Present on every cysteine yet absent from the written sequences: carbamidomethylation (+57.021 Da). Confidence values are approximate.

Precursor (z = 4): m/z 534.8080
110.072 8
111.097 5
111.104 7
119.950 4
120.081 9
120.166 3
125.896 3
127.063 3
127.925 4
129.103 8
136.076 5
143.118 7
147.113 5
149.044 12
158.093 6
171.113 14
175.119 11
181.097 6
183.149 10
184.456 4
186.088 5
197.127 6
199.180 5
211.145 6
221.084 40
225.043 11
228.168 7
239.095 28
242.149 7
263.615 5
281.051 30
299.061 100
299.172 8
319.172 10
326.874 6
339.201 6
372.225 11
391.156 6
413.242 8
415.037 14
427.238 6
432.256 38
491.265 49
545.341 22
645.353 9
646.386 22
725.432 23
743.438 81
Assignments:
743.438  y7
491.265  b9++
432.256  y4
725.432  y7-H2O
646.386  y6
545.341  y5
171.113  b2
372.225  y7++
175.119  y1
183.149  int. PI-CO
319.172  y3
299.172  int. IQG
110.072  imm H
143.118  a2
242.149  int. IQ
339.201  int. PIQ
427.238  b8++
158.093  y1-NH3
211.145  int. PI
186.088  int. QG
Candidate peptides:
1. GIHHPTPIQIQGIPTILSGR selected as M+1 (90%)
Molecular formula: C96H159N29O26
Protein: Probable ATP-dependent RNA helicase DDX41 (DDX41, Q9UJV9)
Position in protein: 200-219
Organism: Homo sapiens
Observed mass: 2135.203 Da (M+1 peak)
Order not fixed by the main ion series: G1-I2, H3-I8, I10-I13, S18-G19

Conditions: Origin (species): Homo sapiens. The sample was digested using trypsin. The fragmentation method was HCD.